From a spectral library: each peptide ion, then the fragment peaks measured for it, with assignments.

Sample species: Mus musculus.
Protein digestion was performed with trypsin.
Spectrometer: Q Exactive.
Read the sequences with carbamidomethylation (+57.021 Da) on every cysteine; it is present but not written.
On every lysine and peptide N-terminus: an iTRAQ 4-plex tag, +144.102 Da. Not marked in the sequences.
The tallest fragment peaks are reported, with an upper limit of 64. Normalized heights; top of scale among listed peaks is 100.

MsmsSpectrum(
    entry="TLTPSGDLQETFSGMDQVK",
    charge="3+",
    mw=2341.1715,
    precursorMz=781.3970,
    mz_values=[101.071,110.071,120.081,136.076,145.108,163.119,175.119,195.076,213.087,218.162,221.128,232.140,241.082,242.150,244.093,246.156,248.154,258.108,263.139,274.152,276.149,291.214,331.188,341.146,357.140,359.241,389.234,390.283,416.262,421.220,442.278,460.289,470.226,490.281,491.284,500.332,501.315,518.277,518.342,519.279,533.286,534.305,561.279,598.283,633.369,648.350,687.256,724.340,764.412,798.410,802.283,816.422,821.432,876.455,908.463,929.508,1029.410,1055.533,1057.561,1142.491,1156.580,1289.563,1400.595,1418.600],
    intensity_values=[8,7,35,6,34,5,8,5,6,6,10,6,8,9,7,21,9,9,15,18,36,74,10,8,21,17,21,33,11,13,40,61,6,9,14,10,28,59,16,90,6,6,13,8,19,8,38,6,8,6,7,100,27,7,35,24,15,15,10,11,8,18,6,20],
    ion=["Q immonium","","F immonium","","cleaved tag","","","","","a1","","","","internal LQ","internal DQ","b1","","internal QE","","","","y1","","","internal PSGD","b2","","y2","","","b3-H2O","b3","internal PSGDL","","","y3-H2O","y3-NH3","","y3","","","","","internal PSGDLQ","y4","","","","y5","b7-H2O","","b7","y6","","y7","b8","","y8","b9","","y9","","",""]
)
Probability correct: 99%

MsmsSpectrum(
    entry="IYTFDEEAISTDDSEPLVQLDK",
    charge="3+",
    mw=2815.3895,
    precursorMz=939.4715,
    mz_values=[102.055,110.071,120.081,136.076,145.109,159.092,171.076,175.119,183.149,189.087,211.144,216.182,217.082,227.103,228.134,228.182,230.198,244.177,258.193,286.102,291.214,310.212,348.235,357.262,388.268,404.299,406.242,421.257,426.283,438.271,444.293,470.346,478.277,503.367,504.294,509.295,519.326,522.305,525.353,592.320,629.373,630.358,647.385,651.365,669.370,713.444,746.454,755.315,784.400,811.456,826.352,859.534,885.446,913.443,919.574,956.589,1014.486,1042.485,1066.610,1113.520,1165.683,1280.711,1334.751,1408.772],
    intensity_values=[11,15,18,17,46,12,8,13,26,9,30,7,10,7,8,6,7,16,27,8,100,8,10,23,10,28,27,12,42,7,24,8,8,6,22,8,28,17,18,6,11,19,22,9,10,9,22,26,57,7,13,7,6,42,11,45,9,40,8,30,8,9,16,6],
    ion=["E immonium","","F immonium","Y immonium","cleaved tag","","internal ST-H2O","","internal PL-CO","internal ST","internal PL","","internal TD","internal EP","internal VQ","","a1","","b1","","y1","internal PLV","","","","","y2","b2","","internal PLVQ","","","","","b3-H2O","","y3","b3","","","y4-H2O","y4-NH3","y4","b4-H2O","b4","","y5","","b5","","","y6","a6","b6","","y7","a7","b7","","b8","","","",""]
)
Probability correct: 99%

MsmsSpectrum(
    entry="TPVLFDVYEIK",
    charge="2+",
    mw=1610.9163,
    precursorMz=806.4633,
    mz_values=[110.071,120.081,130.065,136.076,145.108,158.092,159.092,163.119,169.133,175.119,183.149,197.128,201.123,211.144,218.161,228.183,233.165,246.156,258.192,269.125,274.153,291.215,293.112,305.196,308.172,310.212,344.205,345.225,371.278,374.251,376.186,404.299,414.283,442.277,461.321,502.262,522.270,533.344,541.809,550.266,555.361,557.342,558.344,572.307,574.314,595.334,611.321,633.370,641.384,658.392,690.361,691.363,696.404,788.383,789.364,795.475,817.458,910.493,1057.576,1083.593,1167.694,1170.648,1196.686,1366.771],
    intensity_values=[38,51,8,56,59,12,14,7,22,50,7,25,8,9,27,8,7,32,19,7,10,100,9,8,16,12,7,10,10,8,7,55,11,21,43,8,9,10,12,12,10,9,26,14,7,9,7,13,17,10,15,70,21,11,8,16,10,11,17,7,9,10,11,10],
    ion=["","F immonium","","Y immonium","cleaved tag","","","","","","","","","","a1","","","b1","","","","y1","","","","internal PVL","","","","","internal LFD","y2","a3","b3","","","","y3","","","b4","","","internal PVLFD","","","","","","","","","y4","","","y5","b6","y6","y7","","","y8","","y10"]
)
Probability correct: 99%

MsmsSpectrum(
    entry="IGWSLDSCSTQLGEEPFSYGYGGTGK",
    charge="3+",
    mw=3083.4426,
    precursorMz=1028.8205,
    mz_values=[101.071,110.071,120.081,133.043,136.076,145.108,159.092,169.097,175.119,187.071,207.113,212.103,217.133,218.161,223.107,228.183,241.082,245.129,246.158,248.070,258.193,259.092,272.172,291.214,314.150,316.114,316.151,332.160,348.236,388.267,414.247,449.283,473.297,488.258,501.294,506.306,545.319,563.327,570.314,588.326,601.344,617.297,673.417,683.403,701.408,726.393,783.412,816.436,885.462,903.470,946.476,973.498,985.609,1033.506,1059.540,1063.503,1064.508,1133.532,1151.540,1233.578,1277.621,1278.635,1362.642,1531.766],
    intensity_values=[12,12,35,13,24,47,9,10,23,16,10,9,40,14,11,11,8,28,16,9,19,9,28,78,18,10,9,24,46,100,23,22,28,19,47,38,11,81,27,35,10,9,11,17,22,37,71,67,16,29,25,9,9,28,9,9,14,8,9,11,27,28,9,11],
    ion=["Q immonium","","F immonium","C(cam) immonium","Y immonium","cleaved tag","W immonium","","","internal GE","","","internal PF-CO","","","","internal EE-H2O","internal PF","","internal SC","b1","internal EE","","y1","internal PFS-H2O","internal GEE","internal SLD","internal PFS","y2","","","y3","a3","","b3","y4","y5-H2O","y5","b4-H2O","b4","","","a5","b5-H2O","b5","y6","y7","b6","b7-H2O","b7","y8","","","y9","","b8","","","","b10-H2O","y11","y11+i","",""]
)
Probability correct: 99%